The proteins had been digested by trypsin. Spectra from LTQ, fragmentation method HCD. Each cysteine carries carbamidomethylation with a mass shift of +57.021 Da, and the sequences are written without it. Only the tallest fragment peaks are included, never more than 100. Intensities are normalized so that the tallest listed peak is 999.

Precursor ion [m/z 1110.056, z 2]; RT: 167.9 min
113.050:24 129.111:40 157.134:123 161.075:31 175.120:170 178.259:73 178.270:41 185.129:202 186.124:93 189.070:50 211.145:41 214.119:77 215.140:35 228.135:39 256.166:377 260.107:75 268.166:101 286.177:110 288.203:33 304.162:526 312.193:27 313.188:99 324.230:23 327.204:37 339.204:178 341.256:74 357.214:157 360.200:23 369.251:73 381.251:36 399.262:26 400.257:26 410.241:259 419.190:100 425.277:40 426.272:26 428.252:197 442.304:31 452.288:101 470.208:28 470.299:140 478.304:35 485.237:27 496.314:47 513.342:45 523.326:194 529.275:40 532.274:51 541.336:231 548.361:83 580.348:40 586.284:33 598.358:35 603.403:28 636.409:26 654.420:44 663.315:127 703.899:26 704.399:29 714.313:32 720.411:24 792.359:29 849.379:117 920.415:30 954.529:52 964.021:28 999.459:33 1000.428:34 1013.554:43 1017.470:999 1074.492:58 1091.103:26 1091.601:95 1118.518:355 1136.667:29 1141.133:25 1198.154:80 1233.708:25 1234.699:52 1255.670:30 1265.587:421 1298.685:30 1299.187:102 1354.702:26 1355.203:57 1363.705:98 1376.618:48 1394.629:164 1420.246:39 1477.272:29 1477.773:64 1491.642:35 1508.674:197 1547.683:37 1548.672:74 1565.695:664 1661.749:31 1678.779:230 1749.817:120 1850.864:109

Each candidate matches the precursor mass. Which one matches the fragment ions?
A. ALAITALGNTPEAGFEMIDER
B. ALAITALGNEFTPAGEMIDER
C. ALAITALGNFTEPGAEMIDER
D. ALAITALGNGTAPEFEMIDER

Final answer: B, ALAITALGNEFTPAGEMIDER. Matches among the b and y ions: 18 for A, 24 for B, 20 for C and 18 for D.

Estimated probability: 99%
Peak annotations: y1 = 175.120, y2 = 304.162, y3 = 419.190, y4 = 532.274, y5 = 663.315, y6 = 792.359, y7 = 849.379, y8 = 920.415, y9 = 1017.470, y10 = 1118.518, y11 = 1265.587, y12 = 1394.629, y13 = 1508.674, y14 = 1565.695, y15 = 1678.779, y16 = 1749.817, y17 = 1850.864, b2 = 185.129, b3 = 256.166, b4 = 369.251, b5 = 470.299, b6 = 541.336, b7 = 654.420, b10 = 954.529, y9-H2O = 999.459, y12-H2O = 1376.618, y13-NH3 = 1491.642, y14-H2O = 1547.683, y14-NH3 = 1548.672, y15-NH3 = 1661.749, b5-H2O = 452.288, b6-H2O = 523.326, b7-H2O = 636.409, a2 = 157.134, a4 = 341.256, a5 = 442.304, a6 = 513.342, int. IT = 215.140, int. AIT-H2O = 268.166, int. AIT = 286.177, int. AITA = 357.214, int. LAIT = 399.262